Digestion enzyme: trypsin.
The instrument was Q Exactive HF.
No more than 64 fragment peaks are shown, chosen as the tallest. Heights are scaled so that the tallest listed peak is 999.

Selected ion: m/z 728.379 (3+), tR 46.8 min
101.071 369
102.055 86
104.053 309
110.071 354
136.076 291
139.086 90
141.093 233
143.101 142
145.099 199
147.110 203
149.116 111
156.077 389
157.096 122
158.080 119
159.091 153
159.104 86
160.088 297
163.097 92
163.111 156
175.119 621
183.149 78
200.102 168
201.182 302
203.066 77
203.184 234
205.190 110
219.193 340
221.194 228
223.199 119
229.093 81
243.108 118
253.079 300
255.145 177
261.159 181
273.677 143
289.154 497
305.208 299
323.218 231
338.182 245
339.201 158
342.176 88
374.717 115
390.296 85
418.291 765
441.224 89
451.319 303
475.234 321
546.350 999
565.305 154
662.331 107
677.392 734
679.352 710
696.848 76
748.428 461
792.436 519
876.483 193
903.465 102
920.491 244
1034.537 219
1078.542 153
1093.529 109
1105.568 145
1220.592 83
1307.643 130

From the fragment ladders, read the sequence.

Precursor: m/z 728.379; charge: 3+; neutral mass: 2182.115 Da.

With water plus a proton (19.018) as the starting point, the y ladder from the C-terminus reads:
y1 175.119: +156.101 = R
y2 338.182: +163.063 = Y
y4 565.305: +227.123 = a gap, perhaps A + R, or L/I + N, or Q + V
y5 679.352: +114.047 = N
y6 792.436: +113.084 = L/I
y7 920.491: +128.055 = Q
y8 1034.537: +114.046 = N
y9 1105.568: +71.031 = A
y10 1220.592: +115.024 = D
y11 1307.643: +87.051 = S
Beyond the last y ion, up to the whole peptide (MH+): 875.48 = residues left unassigned

From the N-terminus, the b series, with one proton (1.007) as its origin:
b1 418.291: +417.284 = L/I with the terminal +304.21
b2 546.350: +128.059 = Q
b3 677.392: +131.042 = M
b4 748.428: +71.036 = A
b5 876.483: +128.055 = Q
b7 1078.542: +202.059 = a gap, perhaps A + M, or D + S

Putting the steps together: (itraq8)-LQMAQSDANQLN(227.123 Da)YR. This is not a full sequence. Mass does not tell L from I, so L stands for either.

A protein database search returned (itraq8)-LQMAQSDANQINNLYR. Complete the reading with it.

NL accounts for the 227.123 gap (calc. 227.127).
Peptide mass: 2182.111 Da (calculated).

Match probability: 0.99
Peaks accounted for:
immonium Q	101.071
immonium M	104.053
immonium Y	136.076
y1+	175.119
int AQ	200.102
int SD	203.066
int NN	229.093
int NQ	243.108
y2+	338.182
int INN	342.176
a1+	390.296
b1+	418.291
b2+	546.350
y4+	565.305
y5-NH3+	662.331
b3+	677.392
y5+	679.352
b4+	748.428
y6+	792.436
b5+	876.483
y7-NH3+	903.465
y7+	920.491
y8+	1034.537
b7+	1078.542
y9+	1105.568
y10+	1220.592
y11+	1307.643